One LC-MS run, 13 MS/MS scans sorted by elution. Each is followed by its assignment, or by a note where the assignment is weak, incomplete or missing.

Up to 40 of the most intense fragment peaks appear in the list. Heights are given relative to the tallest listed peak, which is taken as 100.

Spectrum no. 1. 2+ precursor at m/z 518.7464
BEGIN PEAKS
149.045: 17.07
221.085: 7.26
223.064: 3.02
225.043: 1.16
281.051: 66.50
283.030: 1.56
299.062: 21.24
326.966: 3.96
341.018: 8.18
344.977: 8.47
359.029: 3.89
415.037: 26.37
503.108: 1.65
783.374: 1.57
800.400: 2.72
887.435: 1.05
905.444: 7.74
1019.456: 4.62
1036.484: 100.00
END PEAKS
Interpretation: unidentified

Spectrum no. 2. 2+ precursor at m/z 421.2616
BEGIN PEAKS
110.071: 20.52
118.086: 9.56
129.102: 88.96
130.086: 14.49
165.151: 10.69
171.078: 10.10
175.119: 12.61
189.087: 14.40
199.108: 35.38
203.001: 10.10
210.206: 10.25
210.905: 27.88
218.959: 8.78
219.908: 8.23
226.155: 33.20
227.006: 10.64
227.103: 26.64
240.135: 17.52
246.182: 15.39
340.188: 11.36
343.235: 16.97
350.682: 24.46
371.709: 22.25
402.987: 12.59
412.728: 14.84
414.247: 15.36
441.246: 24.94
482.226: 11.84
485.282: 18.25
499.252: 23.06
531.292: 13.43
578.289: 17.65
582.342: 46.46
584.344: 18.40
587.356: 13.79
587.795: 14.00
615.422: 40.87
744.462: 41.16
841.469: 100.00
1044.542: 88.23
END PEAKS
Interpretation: none found

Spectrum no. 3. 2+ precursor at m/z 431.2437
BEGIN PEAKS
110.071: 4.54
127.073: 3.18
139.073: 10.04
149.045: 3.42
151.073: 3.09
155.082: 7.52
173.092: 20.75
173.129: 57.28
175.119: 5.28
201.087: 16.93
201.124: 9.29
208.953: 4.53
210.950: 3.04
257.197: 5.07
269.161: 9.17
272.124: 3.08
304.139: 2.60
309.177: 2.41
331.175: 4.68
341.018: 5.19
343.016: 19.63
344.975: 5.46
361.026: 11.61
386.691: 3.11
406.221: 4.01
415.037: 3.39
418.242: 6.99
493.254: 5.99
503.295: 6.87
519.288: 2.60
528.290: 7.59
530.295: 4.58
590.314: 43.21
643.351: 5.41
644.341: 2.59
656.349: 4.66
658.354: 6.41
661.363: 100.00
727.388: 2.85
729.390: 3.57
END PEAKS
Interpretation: TVASGTVAR (0.35) or TVASGVTAR (0.05) or SLASLQSR (0.05)
Fragment assignments (best match): 661.363 (y7) | 173.129 (a2) | 201.124 (b2) | 503.295 (y5) | 643.351 (y7-H2O) | 175.119 (y1) | 644.341 (y7-NH3)

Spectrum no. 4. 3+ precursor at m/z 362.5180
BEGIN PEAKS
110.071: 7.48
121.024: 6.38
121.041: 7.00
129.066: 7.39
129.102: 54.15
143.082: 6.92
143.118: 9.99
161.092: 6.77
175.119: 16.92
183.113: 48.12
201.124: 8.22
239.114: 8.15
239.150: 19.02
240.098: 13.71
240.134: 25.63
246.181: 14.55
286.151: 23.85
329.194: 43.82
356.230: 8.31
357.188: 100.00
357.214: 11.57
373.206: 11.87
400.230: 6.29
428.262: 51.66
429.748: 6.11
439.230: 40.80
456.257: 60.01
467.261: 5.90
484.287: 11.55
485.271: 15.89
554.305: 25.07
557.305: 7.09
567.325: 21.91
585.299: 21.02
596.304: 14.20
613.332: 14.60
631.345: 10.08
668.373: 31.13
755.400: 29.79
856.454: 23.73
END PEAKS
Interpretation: KEDPCIPQR (0.60)
Fragment assignments: 357.188 (y6 2+) | 240.134 (b2-H2O) | 286.151 (y2-NH3) | 175.119 (y1) | 400.230 (y3)
Looks chimeric with: EVTSTKYTR, charge 3, m/z 362.19; its peaks: 439.230 (y3) | 567.325 (y4) | 668.373 (y5) | 755.400 (y6) | 856.454 (y7)

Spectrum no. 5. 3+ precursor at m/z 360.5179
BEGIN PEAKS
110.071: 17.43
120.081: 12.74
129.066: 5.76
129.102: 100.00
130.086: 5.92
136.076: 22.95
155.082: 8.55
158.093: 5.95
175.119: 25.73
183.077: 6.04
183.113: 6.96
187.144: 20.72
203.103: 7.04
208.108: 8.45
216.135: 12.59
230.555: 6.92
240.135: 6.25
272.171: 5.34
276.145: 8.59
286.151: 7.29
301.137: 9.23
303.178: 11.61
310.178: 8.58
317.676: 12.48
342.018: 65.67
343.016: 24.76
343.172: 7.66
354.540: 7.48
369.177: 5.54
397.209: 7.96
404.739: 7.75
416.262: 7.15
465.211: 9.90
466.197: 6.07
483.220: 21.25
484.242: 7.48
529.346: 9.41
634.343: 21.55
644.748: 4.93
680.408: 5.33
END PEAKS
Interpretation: no confident match

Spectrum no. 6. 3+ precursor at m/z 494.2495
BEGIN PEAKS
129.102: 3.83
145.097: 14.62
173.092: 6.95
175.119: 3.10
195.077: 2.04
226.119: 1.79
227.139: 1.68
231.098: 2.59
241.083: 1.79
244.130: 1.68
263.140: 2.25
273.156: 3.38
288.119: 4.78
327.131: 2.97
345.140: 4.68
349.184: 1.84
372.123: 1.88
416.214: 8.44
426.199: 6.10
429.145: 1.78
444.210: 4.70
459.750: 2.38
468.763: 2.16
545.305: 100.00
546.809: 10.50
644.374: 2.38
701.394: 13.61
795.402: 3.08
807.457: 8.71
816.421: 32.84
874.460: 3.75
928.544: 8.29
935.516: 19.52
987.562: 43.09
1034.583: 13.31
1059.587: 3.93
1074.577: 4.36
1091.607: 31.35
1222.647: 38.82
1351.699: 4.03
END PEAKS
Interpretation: unidentified
A peptide near this m/z would explain some peaks: TADGVPVSSR, charge 2, m/z 494.76; its peaks: 173.092 (b2) | 175.119 (y1) | 288.119 (b3) | 345.140 (b4) | 349.184 (y3) | 444.210 (b5) | 545.305 (y5) | 644.374 (y6) | 701.394 (y7) | 816.421 (y8)

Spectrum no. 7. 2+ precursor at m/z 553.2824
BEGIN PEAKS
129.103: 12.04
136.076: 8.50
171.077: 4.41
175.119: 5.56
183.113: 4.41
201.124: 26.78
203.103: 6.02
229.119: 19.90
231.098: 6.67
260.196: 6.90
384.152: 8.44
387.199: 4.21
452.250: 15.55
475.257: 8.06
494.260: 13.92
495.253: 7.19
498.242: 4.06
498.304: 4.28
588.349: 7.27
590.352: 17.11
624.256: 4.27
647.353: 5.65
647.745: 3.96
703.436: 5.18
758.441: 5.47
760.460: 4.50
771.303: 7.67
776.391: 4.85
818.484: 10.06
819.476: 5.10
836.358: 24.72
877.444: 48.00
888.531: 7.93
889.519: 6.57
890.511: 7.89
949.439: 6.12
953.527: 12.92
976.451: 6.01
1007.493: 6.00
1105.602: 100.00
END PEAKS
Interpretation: VETEMQQKL (0.90)
Fragment assignments: 877.444 (y7) | 201.124 (a2) | 229.119 (b2) | 260.196 (y2) | 647.353 (y5) | 776.391 (y6) | 498.304 (y4-H2O)

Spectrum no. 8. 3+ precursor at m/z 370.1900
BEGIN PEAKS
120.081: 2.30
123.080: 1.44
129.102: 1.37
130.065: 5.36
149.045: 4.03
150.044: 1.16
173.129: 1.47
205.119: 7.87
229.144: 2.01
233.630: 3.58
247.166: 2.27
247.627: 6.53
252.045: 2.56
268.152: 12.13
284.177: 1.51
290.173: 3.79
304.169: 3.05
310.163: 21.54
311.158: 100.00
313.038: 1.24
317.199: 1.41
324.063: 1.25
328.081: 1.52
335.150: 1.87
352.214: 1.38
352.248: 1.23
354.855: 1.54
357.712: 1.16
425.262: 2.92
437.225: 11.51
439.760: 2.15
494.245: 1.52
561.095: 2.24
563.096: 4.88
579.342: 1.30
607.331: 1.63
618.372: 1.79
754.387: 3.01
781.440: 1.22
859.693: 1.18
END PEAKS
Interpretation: no reliable match

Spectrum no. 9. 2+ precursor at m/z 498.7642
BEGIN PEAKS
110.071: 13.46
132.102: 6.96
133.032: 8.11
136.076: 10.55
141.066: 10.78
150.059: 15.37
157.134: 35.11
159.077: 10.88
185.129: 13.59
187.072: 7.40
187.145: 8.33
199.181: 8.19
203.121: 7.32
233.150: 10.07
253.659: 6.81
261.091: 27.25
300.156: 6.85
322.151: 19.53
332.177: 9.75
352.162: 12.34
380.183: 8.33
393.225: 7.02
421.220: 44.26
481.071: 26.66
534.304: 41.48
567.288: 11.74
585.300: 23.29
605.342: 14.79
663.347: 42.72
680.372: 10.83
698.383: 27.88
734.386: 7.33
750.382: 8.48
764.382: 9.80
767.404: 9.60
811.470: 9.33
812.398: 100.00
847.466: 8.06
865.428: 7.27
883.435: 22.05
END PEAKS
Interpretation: IAPSHVIEM (0.90)
Fragment assignments: 812.398 (y7) | 421.220 (internal-PSHV) | 663.347 (internal-PSHVIE) | 534.304 (internal-PSHVI) | 157.134 (a2) | 261.091 (y2-H2O) | 883.435 (y8) | 322.151 (internal-PSH) | 150.059 (y1) | 605.342 (b6) | 185.129 (b2) | 110.071 (immonium H) | 847.466 (b8) | 865.428 (y8-H2O)
Looks chimeric with: GEIINTHTL, charge 2, m/z 499.27; its peaks: 132.102 (y1) | 187.072 (b2) | 233.150 (y2) | 300.156 (b3) | 585.300 (y5) | 698.383 (y6) | 811.470 (y7)

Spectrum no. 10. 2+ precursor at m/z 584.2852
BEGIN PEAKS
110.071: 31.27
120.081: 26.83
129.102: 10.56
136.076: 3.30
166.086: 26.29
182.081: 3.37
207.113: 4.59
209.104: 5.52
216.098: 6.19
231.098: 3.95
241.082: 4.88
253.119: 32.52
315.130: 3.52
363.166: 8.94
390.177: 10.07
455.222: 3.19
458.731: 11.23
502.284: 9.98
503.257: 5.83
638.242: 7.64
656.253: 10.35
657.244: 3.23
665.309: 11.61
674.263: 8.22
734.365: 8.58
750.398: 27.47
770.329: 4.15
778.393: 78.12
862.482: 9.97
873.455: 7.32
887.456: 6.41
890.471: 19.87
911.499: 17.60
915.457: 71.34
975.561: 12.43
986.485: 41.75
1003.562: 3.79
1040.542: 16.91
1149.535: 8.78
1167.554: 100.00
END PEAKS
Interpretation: REMFTIHAY (0.85)
Fragment assignments: 778.393 (b6) | 915.457 (b7) | 986.485 (b8) | 253.119 (y2) | 110.071 (immonium H) | 750.398 (a6) | 120.081 (immonium F) | 665.309 (b5) | 390.177 (y3) | 887.456 (a7) | 503.257 (y4) | 209.104 (internal-HA) | 182.081 (y1) | 136.076 (immonium Y)
Looks chimeric with: KEYERAIIF, charge 2, m/z 584.82; its peaks: 166.086 (y1) | 890.471 (b7) | 911.499 (y7) | 1003.562 (b8) | 1040.542 (y8)

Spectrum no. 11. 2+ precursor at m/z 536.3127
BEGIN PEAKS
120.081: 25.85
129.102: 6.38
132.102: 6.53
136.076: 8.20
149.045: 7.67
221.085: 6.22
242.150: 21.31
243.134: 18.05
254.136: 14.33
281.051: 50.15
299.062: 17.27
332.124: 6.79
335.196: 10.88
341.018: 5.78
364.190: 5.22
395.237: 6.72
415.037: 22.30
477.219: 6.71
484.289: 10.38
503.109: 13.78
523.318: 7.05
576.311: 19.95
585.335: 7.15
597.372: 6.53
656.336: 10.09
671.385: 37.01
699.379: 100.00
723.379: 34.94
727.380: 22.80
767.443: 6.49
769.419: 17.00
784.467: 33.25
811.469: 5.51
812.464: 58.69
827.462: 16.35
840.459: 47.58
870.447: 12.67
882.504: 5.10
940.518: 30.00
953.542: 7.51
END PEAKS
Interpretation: RVLDTNIQL (0.95)
Fragment assignments: 699.379 (b6) | 812.464 (b7) | 671.385 (a6) | 784.467 (a7) | 940.518 (b8) | 242.150 (y2-H2O) | 243.134 (y2-NH3) | 484.289 (b4) | 585.335 (b5) | 132.102 (y1)

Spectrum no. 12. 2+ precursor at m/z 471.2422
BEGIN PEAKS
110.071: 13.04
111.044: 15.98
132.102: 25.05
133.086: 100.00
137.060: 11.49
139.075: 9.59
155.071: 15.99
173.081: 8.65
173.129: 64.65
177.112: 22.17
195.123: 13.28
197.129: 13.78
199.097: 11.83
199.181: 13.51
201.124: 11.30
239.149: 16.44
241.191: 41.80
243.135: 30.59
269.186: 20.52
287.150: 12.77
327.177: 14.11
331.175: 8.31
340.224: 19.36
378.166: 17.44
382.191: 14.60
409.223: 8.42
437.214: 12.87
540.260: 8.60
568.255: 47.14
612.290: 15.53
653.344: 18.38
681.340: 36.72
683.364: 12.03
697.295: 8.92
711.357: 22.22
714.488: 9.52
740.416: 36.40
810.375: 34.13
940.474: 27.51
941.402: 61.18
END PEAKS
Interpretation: GELHMIEL (0.80)
Fragment assignments: 568.255 (b5) | 681.340 (b6) | 810.375 (b7) | 243.135 (y2-H2O) | 132.102 (y1) | 653.344 (a6) | 382.191 (internal-LHM) | 110.071 (immonium H) | 437.214 (b4) | 540.260 (a5)

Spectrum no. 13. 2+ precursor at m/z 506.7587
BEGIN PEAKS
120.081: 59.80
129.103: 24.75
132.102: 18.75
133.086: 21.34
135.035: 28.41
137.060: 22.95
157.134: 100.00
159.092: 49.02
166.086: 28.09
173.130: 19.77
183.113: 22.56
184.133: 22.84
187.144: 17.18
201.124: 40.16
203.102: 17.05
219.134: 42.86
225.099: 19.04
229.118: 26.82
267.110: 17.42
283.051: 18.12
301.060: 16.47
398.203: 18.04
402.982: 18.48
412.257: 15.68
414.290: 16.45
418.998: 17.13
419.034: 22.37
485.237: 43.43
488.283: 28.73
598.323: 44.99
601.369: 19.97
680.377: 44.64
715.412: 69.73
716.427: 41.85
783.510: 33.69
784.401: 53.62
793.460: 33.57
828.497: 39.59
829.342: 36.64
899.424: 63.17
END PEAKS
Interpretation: LDWLSHEL (0.99)
Fragment assignments: 899.424 (y7) | 784.401 (y6) | 159.092 (immonium W) | 598.323 (y5) | 485.237 (y4) | 201.124 (a2) | 229.118 (b2) | 132.102 (y1) | 398.203 (y3)
Looks chimeric with: ALLNLAERL, charge 2, m/z 506.81; its peaks: 412.257 (b4) | 488.283 (y4) | 601.369 (y5) | 715.412 (y6) | 828.497 (y7)

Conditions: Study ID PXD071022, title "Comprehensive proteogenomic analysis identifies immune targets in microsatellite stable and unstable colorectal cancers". Taxon: Homo sapiens. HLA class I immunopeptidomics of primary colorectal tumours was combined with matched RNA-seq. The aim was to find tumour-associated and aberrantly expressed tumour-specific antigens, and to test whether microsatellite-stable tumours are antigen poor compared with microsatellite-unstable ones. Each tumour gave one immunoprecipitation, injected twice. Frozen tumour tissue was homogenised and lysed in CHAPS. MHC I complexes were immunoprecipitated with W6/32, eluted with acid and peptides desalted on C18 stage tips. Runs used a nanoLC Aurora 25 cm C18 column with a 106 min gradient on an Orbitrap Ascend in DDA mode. Experimental condition: material: primary tumor tissue (colon); clinical group: colorectal adenocarcinoma; extract: HLA class I peptides (W6/32 immunoprecipitation). Sample preparation did not include digestion with a protease. MS instrument: Orbitrap Ascend.